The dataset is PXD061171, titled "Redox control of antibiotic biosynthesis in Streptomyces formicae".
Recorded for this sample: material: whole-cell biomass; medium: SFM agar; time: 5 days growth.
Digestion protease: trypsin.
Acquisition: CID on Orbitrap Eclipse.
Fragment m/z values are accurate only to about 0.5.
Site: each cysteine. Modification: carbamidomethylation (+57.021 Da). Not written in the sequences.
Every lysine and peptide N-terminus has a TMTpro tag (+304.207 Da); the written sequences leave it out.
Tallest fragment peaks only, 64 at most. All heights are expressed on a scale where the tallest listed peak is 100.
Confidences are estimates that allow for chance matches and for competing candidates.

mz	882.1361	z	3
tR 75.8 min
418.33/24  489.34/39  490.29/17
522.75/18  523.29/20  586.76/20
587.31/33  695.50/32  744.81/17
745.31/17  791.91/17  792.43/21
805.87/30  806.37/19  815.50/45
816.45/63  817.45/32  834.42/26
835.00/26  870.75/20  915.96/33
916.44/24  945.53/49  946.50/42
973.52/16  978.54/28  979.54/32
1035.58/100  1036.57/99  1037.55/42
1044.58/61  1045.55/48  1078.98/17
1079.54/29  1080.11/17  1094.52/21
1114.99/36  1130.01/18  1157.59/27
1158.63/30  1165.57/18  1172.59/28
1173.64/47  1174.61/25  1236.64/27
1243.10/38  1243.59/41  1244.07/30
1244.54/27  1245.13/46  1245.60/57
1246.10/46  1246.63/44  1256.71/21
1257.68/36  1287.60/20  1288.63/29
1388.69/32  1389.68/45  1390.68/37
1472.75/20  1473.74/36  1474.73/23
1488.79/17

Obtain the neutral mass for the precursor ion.
2643.386 Da, where the mass equals 3 times (m/z − 1.00728).

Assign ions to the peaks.
815.50 -> y9; 978.54 -> y10; 1035.58 -> y11; 1172.59 -> y12; 587.31 -> y12++; 1287.60 -> y13; 1388.69 -> y14; 744.81 -> y15++; 1078.98 -> y21++; 418.33 -> b1; 489.34 -> b2; 816.45 -> b5; 945.53 -> b6; 1044.58 -> b7; 1157.59 -> b8; 1256.71 -> b9; 1472.75 -> b11; 805.87 -> b12++; 834.42 -> b13++; 915.96 -> b14++; 791.91 -> y16-H2O++; 490.29 -> b2 13C; 817.45 -> b5 13C; 1045.55 -> b7 13C

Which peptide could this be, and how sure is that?
LAPDDEVLVTDHGYGTVVAAAAR, probability 99%

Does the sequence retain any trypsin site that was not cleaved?
No missed sites.